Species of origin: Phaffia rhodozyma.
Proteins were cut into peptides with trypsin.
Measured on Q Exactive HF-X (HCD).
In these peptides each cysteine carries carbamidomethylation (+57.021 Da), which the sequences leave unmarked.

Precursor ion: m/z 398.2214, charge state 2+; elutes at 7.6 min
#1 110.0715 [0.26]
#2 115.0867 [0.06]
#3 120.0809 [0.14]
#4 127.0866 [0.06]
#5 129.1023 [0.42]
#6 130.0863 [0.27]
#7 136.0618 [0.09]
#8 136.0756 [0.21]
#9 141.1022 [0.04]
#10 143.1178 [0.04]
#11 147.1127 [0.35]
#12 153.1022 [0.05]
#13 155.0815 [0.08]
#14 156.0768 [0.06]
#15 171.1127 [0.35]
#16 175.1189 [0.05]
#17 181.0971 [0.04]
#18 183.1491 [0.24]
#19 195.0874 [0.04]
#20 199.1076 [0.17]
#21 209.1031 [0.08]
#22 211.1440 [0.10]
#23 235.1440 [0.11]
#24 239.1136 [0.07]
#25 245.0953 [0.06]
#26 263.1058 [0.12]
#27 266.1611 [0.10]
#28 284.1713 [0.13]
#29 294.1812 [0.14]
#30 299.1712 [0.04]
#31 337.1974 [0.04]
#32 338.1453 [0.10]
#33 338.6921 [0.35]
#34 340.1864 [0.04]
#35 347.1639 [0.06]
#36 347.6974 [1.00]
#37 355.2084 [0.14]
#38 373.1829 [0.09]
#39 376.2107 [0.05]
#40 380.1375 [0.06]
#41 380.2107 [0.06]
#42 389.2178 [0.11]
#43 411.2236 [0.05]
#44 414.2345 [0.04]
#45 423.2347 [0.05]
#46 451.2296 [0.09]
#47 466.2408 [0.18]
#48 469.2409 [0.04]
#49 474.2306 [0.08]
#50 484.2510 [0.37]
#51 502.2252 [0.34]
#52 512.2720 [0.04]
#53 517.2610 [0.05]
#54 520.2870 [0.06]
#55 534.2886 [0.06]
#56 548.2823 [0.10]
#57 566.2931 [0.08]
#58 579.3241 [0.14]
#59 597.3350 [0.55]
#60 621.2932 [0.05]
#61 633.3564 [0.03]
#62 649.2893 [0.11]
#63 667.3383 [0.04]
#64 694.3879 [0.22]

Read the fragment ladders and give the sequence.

Precursor m/z 398.2214, charge 2+, neutral mass 794.428 Da.

With water plus a proton (19.018) as the starting point, the y ladder from the C-terminus reads:
y1 147.1127: +128.0949 = K
y2 284.1713: +137.0586 = H
y3 355.2084: +71.0371 = A
y4 484.2510: +129.0426 = E
y5 597.3350: +113.0840 = L/I
y6 694.3879: +97.0529 = P
Last y ion to MH+: 101.05 = T

The b-ion series, read from the N-terminus, with a start of 1.007 (one proton):
b2 199.1076: +198.1003 = a gap that fits P + T (order open)
b ion 512.2720: +313.1644 = a gap that this step does not resolve
Subtract the last b ion from the whole peptide (MH+, less water): 265.15 = a gap that fits H + K (order open)

The matched peptide is TPIEAHK, calculated mass 794.429 Da. These steps cannot tell L from I.

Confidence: 99%
Annotated peaks: 347.70 is y6^2, 597.34 is y5, 129.10 is y1-H2O, 484.25 is y4, 338.69 is y6-H2O^2, 147.11 is y1, 171.11 is a2, 130.09 is y1-NH3, 110.07 is imm(H), 183.15 is internal-PI-CO, 694.39 is y6, 466.24 is y4-H2O, 199.11 is b2, 355.21 is y3, 579.32 is y5-H2O, 294.18 is b3-H2O, 284.17 is y2, 389.22 is precursor-H2O^2, 338.15 is internal-EAH, 266.16 is y2-H2O, 211.14 is internal-PI, 548.28 is internal-PIEAH, 451.23 is internal-IEAH, 209.10 is internal-AH, 411.22 is internal-PIEA, 340.19 is internal-PIE, 299.17 is y5^2, 337.20 is y3-H2O, 512.27 is b5, 181.10 is b2-H2O